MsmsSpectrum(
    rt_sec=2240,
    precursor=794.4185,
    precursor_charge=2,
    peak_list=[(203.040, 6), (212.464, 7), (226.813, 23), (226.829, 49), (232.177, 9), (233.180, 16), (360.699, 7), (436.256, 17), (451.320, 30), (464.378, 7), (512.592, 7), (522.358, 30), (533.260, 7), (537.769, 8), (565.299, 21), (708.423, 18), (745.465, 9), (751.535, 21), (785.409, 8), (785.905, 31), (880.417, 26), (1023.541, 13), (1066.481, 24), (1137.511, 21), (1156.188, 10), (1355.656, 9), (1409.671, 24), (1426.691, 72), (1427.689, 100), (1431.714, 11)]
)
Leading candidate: (+304.21)-MESNNGEAK(+304.21)
Estimated confidence: 0.99
Next best: -
Mods: a TMTpro tag on the N-terminus and a TMTpro tag on K9 | Molecular formula: C53[13C]14H112N14[15N]4O23S | Calculated mass: 1586.8220 Da | Matched intensity: 37% | Cleavages seen: 5 of 8 | Precursor neutral mass: 1586.822 Da | Order not shown by the fragments: S3-N5, G6-E7
Assigned peaks: 785.905 is precursor-NH3²⁺, 522.358 is y2, 451.320 is y1, 880.417 is b5, 1066.481 is b7, 1137.511 is b8, 565.299 is b2, 708.423 is y4, 436.256 is b1, 1023.541 is y7, 785.409 is precursor-H2O²⁺

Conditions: Protein digestion was performed with trypsin. The instrument used was Orbitrap Fusion Lumos.